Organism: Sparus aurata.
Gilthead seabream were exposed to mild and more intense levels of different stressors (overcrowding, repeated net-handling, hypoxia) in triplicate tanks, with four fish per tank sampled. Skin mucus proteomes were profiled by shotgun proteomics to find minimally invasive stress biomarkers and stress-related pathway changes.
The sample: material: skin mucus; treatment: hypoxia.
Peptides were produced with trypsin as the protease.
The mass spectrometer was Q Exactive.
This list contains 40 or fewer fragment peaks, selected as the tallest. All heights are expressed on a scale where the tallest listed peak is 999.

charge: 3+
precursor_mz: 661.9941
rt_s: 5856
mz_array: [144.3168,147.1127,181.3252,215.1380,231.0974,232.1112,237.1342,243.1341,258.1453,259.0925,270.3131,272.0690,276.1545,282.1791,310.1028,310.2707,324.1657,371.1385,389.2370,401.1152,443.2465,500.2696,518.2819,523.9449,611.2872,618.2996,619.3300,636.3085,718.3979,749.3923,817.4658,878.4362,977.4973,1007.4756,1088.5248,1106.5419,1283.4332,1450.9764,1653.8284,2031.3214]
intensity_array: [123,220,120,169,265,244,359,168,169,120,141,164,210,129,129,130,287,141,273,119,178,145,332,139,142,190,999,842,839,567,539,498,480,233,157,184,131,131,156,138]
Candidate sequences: {"VHSPSGALEEC(cam)VVTELEK": "very high"}
Modifications: carbamidomethylation on C11; Chemical formula: C84H138N22O31S; Calculated mass: 1982.9619 Da; Observed mass: 1982.960 Da; Stretches of unproven order: V1-H2, P4-A7
Assigned peaks:
mz,ion
147.1127,y1
215.1380,internal LE-CO
231.0974,internal TE
237.1342,b2
243.1341,internal LE
258.1453,y2-H2O
259.0925,internal EE
276.1545,y2
324.1657,b3
389.2370,y3
443.2465,internal VTEL
500.2696,y4-H2O
518.2819,y4
618.2996,y10^2+
619.3300,y5
636.3085,b7
718.3979,y6
749.3923,b8
817.4658,y7
878.4362,b9
977.4973,y8
1007.4756,b10
1088.5248,y9-H2O
1106.5419,y9